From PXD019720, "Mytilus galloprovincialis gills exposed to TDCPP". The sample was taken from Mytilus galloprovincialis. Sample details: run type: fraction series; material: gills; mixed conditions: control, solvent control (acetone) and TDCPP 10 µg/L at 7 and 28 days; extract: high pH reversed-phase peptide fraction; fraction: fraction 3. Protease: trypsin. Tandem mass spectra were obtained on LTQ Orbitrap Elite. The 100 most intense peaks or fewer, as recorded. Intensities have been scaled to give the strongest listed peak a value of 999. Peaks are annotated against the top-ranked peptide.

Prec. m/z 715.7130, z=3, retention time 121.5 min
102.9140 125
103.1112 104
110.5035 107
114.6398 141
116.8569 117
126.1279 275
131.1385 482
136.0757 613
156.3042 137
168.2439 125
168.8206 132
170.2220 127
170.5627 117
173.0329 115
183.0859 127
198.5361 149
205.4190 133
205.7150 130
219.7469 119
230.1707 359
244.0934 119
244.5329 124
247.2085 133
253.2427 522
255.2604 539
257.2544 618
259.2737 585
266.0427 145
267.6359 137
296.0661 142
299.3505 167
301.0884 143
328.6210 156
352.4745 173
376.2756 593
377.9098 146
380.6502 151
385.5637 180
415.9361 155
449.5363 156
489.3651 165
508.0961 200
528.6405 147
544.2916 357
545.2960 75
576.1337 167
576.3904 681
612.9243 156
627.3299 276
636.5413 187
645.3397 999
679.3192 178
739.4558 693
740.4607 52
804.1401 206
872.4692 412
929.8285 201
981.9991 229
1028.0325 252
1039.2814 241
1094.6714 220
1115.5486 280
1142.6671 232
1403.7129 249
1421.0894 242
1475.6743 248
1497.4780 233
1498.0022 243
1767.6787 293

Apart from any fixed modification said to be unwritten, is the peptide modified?
Yes, it carries a TMT 6/10/11-plex tag on the N-terminus and a TMT 6/10/11-plex tag on K15.

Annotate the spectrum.
376.2756  y1
489.3651  y2
576.3904  y3
739.4558  y4
544.2916  b3
645.3397  b4
872.4692  b6
1115.5486  b9
627.3299  b4-H2O
244.0934  int AGD
136.0757  imm(Y)
230.1707  whole tag
126.1279  reporter
131.1385  reporter
545.2960  b3 isotope
740.4607  y4 isotope

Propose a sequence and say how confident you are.
[+229.1629]-EGQTINAGDQYYSLK[+229.1629] 99%

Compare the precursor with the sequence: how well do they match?
The theoretical m/z is 715.7125, which gives an error of +0.8 ppm.